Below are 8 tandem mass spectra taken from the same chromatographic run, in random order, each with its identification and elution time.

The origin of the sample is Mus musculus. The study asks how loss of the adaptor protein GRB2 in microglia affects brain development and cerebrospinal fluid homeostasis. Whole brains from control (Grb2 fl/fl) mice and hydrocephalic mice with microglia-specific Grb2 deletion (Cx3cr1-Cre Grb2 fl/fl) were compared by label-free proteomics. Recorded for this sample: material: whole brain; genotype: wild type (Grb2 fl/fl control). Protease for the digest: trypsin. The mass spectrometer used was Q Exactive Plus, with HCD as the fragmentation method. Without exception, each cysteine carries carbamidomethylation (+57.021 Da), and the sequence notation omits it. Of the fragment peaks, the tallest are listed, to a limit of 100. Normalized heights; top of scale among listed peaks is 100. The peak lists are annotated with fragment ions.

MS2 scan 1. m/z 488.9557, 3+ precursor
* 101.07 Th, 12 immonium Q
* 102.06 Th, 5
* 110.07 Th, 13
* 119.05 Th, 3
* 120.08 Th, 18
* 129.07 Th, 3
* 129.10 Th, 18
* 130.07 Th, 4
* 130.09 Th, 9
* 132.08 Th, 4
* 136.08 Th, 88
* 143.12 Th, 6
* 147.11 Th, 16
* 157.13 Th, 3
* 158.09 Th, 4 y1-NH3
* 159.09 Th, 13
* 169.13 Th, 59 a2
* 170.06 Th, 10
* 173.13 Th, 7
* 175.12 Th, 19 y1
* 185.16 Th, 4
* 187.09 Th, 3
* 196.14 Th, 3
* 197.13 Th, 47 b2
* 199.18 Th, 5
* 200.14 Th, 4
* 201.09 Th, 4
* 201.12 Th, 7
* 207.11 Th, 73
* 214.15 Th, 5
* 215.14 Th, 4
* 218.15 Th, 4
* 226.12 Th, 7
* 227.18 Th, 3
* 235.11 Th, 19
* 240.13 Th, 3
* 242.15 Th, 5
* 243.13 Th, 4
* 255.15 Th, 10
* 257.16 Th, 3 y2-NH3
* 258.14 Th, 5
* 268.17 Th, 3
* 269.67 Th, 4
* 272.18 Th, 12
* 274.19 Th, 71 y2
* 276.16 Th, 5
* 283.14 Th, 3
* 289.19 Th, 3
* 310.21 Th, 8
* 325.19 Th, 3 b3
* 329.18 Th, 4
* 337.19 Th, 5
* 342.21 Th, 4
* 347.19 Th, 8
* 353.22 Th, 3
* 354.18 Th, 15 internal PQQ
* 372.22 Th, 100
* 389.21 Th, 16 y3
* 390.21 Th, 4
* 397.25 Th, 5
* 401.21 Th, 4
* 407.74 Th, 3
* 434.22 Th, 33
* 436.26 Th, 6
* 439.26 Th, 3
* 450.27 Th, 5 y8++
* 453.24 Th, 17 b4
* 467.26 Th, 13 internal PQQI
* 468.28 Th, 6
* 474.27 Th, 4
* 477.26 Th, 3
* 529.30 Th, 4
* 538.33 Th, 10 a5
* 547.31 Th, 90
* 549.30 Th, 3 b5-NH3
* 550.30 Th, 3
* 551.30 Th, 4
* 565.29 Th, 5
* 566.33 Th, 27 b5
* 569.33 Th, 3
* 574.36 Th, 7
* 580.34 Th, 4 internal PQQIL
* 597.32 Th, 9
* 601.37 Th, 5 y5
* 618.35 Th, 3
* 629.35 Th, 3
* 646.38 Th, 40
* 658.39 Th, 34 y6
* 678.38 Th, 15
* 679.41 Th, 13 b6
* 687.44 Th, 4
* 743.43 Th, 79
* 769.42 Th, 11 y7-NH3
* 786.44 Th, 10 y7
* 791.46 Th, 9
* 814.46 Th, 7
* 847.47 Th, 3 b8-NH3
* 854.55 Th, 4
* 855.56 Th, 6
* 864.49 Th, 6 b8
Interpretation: VPQQILQGLVDVR
Match confidence: 0.99
Could also be: none in contention
Elution time: 120.2 minutes

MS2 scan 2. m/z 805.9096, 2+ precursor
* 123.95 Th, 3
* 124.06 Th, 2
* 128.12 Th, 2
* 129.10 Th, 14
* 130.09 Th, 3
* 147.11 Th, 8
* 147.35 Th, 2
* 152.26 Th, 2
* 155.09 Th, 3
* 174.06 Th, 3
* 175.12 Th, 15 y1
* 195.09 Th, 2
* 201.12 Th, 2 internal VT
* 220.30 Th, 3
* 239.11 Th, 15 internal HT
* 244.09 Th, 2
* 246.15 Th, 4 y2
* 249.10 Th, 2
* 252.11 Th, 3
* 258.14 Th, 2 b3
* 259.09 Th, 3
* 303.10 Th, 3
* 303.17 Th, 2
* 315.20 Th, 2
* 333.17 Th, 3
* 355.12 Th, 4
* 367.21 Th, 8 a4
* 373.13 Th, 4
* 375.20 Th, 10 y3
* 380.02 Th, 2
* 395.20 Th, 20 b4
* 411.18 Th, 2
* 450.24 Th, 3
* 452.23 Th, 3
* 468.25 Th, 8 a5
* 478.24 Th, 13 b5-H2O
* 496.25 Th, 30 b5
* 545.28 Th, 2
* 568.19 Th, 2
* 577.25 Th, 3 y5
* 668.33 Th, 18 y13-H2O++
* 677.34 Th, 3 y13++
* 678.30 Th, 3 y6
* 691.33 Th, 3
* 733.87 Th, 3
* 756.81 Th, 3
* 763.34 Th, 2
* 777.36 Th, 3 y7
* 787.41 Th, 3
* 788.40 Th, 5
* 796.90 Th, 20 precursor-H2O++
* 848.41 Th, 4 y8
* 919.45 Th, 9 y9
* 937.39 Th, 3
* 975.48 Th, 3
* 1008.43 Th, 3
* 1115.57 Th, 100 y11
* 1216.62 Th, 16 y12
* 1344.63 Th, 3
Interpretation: ASVHTPVAAVTSDEAR
Match confidence: 0.99
Could also be: none in contention
Elution time: 46.1 minutes

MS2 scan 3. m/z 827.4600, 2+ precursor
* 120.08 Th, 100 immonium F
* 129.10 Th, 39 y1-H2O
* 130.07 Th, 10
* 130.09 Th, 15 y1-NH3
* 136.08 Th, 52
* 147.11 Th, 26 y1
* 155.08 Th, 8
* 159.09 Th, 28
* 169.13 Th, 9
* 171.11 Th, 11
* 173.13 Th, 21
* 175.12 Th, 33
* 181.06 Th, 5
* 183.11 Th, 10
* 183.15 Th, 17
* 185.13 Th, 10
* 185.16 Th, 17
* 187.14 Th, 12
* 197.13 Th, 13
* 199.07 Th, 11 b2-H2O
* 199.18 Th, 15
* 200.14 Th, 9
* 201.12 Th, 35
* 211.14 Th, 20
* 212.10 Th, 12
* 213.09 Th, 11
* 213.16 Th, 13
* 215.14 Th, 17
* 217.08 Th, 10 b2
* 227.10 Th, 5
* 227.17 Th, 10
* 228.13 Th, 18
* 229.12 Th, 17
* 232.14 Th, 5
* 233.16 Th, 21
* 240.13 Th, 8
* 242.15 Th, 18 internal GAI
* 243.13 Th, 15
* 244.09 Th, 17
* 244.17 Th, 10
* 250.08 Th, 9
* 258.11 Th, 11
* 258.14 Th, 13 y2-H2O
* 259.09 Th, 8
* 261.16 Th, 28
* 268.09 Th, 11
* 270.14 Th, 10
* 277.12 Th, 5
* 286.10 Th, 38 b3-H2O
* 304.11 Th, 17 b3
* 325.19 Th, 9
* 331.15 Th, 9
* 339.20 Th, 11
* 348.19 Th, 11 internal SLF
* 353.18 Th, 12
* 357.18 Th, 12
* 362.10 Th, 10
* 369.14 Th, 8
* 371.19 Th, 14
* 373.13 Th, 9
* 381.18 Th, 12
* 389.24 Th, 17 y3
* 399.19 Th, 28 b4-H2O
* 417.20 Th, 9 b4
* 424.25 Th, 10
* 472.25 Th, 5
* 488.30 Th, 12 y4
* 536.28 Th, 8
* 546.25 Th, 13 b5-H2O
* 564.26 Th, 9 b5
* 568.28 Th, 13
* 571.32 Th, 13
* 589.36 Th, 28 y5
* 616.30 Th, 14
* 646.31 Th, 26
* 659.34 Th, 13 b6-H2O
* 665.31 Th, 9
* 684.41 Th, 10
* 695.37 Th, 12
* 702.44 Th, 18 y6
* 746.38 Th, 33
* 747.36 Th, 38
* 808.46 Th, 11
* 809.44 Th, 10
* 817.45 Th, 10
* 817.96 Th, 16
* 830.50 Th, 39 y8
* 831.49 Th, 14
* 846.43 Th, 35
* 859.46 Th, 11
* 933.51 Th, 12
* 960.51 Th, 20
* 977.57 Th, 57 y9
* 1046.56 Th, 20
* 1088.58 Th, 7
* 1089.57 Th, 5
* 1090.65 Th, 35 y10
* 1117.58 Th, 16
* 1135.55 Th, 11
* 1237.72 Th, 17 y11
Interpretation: ESSLFIFGAITVLEK
Match confidence: 0.99
Could also be: none in contention
Elution time: 161.8 minutes

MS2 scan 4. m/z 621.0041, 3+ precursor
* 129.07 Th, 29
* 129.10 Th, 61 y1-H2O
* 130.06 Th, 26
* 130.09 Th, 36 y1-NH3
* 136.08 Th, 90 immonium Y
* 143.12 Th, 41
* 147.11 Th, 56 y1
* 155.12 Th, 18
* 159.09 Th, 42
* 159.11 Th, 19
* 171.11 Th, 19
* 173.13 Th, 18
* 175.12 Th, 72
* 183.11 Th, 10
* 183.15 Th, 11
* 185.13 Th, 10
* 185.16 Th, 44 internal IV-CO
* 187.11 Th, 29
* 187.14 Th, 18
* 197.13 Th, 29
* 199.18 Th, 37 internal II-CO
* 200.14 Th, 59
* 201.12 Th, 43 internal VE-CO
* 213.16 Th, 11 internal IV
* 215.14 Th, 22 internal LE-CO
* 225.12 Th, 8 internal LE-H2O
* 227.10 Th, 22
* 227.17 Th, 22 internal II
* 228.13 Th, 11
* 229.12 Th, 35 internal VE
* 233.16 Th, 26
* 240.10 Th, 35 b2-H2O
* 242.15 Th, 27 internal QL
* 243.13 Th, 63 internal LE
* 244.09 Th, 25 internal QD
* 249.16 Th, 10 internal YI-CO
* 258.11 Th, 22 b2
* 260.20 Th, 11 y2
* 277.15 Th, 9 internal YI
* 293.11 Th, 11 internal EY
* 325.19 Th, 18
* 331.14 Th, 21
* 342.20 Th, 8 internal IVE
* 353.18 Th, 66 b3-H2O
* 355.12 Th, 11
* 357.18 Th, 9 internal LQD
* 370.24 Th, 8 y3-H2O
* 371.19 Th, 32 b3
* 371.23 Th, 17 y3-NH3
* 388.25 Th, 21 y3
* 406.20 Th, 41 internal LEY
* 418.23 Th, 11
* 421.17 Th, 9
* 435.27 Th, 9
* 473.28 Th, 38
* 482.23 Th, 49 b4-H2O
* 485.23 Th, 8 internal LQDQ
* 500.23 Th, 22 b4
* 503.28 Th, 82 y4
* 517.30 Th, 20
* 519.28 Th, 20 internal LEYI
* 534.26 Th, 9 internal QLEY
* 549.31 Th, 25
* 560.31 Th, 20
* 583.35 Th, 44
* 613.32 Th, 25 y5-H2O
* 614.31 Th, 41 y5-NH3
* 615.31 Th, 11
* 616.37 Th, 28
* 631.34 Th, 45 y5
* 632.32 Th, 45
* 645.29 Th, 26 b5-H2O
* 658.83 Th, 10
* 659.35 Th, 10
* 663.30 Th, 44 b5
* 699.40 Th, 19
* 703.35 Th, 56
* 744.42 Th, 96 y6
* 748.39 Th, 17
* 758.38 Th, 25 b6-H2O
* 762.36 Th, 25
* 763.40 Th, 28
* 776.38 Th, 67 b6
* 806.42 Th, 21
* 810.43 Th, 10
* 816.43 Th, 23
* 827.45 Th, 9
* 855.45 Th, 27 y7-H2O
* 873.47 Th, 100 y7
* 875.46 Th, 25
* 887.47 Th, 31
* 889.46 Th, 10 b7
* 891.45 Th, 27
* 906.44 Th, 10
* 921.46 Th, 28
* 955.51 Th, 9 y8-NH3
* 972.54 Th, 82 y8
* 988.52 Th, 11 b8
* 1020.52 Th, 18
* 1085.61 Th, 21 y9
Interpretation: EQLEYIIVELQDQLK
Match confidence: 0.99
Could also be: none in contention
Elution time: 158.3 minutes

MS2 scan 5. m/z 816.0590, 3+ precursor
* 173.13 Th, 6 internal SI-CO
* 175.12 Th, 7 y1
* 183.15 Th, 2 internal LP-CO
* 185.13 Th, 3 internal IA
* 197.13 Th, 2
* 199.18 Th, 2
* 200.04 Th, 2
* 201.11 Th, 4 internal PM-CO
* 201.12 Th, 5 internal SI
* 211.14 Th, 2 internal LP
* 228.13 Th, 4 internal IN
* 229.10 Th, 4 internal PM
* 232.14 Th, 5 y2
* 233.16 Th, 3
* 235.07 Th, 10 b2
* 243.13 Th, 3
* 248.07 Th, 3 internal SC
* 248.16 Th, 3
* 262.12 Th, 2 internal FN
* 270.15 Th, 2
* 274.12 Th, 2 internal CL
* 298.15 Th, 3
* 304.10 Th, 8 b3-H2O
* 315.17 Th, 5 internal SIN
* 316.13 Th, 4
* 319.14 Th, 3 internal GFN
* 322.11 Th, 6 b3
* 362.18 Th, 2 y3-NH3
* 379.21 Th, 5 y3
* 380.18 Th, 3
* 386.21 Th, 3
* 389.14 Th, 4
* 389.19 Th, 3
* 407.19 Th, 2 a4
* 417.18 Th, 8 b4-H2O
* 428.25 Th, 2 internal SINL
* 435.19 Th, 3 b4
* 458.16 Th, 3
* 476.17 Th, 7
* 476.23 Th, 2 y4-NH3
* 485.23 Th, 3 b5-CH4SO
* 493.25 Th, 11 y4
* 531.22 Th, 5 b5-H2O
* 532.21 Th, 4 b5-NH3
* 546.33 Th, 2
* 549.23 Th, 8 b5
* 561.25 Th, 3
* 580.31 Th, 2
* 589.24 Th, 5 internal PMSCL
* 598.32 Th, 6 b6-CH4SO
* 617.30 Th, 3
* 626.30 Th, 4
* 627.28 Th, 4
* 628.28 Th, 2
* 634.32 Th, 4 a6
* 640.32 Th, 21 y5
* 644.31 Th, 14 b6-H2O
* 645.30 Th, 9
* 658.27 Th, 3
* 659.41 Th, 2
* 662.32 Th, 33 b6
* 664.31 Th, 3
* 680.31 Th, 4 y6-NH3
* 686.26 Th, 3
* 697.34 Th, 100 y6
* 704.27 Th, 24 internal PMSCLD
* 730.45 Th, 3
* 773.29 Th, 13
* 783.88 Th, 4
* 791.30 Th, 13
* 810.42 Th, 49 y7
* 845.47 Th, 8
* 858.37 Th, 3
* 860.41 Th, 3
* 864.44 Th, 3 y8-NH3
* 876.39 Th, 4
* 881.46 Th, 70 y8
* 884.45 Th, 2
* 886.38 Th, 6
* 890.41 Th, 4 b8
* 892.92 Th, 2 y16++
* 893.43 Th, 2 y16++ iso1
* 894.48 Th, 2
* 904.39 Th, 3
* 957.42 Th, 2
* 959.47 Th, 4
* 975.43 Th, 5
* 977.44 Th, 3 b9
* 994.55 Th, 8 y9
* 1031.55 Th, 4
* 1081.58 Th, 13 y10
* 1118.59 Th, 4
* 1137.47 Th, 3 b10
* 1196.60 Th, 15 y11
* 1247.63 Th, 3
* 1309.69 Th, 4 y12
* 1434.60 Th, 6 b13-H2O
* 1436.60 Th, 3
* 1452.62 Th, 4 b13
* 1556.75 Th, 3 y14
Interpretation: SM(ox)SINLPMSCLDSIALGFNFGR
Match confidence: 0.99
Could also be: none in contention
Elution time: 161.0 minutes

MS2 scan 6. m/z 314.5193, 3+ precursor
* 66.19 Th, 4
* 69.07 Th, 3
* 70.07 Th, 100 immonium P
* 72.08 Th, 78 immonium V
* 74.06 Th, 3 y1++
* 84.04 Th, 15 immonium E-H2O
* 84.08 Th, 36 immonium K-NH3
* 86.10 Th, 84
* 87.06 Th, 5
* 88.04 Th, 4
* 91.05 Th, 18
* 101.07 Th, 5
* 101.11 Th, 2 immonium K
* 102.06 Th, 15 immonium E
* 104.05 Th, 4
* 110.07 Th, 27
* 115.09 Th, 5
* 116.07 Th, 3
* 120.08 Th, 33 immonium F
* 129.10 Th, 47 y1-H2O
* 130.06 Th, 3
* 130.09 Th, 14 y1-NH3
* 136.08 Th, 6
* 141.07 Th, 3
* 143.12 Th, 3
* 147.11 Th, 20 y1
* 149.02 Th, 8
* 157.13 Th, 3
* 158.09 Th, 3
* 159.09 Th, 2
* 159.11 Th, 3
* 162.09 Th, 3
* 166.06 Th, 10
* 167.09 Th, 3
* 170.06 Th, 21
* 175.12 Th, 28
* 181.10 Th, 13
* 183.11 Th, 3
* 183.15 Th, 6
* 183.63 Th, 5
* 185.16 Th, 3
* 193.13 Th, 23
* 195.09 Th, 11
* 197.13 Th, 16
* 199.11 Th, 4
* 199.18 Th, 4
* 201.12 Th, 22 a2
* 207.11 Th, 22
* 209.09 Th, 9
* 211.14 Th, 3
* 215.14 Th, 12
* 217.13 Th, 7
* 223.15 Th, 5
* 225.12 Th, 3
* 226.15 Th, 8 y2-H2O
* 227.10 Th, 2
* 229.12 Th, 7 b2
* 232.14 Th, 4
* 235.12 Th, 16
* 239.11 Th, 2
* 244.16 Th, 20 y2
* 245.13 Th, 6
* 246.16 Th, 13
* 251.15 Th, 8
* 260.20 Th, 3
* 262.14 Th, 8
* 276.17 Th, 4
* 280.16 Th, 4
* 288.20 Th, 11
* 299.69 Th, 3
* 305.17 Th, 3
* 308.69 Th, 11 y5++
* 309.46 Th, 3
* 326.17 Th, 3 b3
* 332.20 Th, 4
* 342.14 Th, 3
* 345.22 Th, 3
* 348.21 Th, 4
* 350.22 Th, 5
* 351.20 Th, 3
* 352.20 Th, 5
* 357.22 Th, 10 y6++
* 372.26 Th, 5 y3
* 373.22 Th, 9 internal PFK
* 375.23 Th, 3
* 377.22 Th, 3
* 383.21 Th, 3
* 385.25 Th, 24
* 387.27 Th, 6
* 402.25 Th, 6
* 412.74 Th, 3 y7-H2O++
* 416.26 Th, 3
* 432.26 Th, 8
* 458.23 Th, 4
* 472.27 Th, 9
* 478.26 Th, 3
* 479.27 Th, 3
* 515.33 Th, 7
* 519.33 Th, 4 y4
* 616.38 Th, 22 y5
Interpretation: VEPPFKPK
Match confidence: 0.99
Could also be: none in contention
Elution time: 35.4 minutes

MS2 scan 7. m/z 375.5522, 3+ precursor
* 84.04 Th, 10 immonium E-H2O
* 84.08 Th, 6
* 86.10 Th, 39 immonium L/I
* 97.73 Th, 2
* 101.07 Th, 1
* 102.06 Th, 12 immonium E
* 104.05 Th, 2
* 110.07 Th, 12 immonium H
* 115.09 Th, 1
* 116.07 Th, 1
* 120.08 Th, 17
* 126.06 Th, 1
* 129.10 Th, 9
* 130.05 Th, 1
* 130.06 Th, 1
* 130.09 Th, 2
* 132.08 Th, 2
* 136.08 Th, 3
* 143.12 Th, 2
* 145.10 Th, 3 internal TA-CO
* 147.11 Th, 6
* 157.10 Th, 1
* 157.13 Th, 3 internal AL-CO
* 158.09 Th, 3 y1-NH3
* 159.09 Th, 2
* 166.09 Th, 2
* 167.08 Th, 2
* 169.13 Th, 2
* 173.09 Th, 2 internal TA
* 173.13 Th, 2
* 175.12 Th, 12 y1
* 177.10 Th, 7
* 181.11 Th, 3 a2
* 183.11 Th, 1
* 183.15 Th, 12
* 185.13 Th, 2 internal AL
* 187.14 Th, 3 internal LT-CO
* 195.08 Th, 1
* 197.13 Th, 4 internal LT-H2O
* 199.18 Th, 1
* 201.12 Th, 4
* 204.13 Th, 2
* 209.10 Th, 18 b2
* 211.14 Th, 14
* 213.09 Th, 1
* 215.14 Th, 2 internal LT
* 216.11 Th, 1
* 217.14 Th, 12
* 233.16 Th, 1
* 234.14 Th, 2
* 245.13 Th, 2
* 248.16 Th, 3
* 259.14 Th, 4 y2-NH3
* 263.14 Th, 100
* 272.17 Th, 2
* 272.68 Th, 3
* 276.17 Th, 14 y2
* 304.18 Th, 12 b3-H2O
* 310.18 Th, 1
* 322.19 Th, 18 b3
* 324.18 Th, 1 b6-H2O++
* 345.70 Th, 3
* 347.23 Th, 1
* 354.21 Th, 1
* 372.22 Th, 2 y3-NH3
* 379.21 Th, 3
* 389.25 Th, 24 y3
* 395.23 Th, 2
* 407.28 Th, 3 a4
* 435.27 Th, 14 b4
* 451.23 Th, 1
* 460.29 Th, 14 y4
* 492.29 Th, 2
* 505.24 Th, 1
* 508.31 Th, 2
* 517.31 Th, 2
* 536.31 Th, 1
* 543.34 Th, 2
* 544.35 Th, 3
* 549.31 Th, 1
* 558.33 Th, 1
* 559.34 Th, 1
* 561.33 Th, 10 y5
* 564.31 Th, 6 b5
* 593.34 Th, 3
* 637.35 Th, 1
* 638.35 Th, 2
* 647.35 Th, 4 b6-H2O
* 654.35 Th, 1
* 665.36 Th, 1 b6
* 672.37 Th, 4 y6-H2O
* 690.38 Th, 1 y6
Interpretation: HALLETALTR
Match confidence: 0.99
Could also be: none in contention
Elution time: 66.0 minutes

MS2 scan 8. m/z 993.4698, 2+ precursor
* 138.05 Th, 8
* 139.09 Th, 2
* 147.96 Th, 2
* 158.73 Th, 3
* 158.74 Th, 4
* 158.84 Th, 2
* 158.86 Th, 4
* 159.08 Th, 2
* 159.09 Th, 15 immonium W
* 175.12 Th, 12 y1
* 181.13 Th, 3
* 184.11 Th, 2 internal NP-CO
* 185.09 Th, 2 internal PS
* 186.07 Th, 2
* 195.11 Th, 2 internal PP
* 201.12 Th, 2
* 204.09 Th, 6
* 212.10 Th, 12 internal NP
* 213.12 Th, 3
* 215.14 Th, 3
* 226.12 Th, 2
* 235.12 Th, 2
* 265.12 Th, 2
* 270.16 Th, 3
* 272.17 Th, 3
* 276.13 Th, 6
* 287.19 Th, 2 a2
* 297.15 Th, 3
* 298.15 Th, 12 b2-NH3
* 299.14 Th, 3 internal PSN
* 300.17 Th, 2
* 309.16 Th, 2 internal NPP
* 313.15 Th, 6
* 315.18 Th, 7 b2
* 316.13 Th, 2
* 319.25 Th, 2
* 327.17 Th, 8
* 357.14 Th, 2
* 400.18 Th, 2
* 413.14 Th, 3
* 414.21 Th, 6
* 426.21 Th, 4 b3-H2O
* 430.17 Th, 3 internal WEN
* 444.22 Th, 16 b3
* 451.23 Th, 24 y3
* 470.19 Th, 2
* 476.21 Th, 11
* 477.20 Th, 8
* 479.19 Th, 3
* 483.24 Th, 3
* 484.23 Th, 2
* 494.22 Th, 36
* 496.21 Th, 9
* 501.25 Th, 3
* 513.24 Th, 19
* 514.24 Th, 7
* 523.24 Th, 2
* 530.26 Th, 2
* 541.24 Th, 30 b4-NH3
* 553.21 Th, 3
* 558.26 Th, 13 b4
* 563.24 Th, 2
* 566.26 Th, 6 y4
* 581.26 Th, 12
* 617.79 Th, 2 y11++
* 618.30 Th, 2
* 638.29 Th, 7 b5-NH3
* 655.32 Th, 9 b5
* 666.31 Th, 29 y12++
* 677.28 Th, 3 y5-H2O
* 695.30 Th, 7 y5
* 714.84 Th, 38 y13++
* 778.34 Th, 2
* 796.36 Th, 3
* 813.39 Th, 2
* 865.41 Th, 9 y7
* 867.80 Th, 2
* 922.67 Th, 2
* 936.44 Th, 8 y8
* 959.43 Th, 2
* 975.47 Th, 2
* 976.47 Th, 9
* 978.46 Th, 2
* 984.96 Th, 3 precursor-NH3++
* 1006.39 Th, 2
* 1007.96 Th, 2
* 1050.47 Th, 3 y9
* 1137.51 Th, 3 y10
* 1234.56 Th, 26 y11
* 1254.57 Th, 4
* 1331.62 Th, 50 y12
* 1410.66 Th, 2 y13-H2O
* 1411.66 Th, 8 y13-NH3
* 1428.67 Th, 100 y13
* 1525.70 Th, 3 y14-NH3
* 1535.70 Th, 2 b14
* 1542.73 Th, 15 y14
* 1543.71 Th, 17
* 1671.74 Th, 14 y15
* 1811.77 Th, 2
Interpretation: KWENPPPSNAGLEDFER
Match confidence: 0.98
Could also be: none in contention
Elution time: 78.9 minutes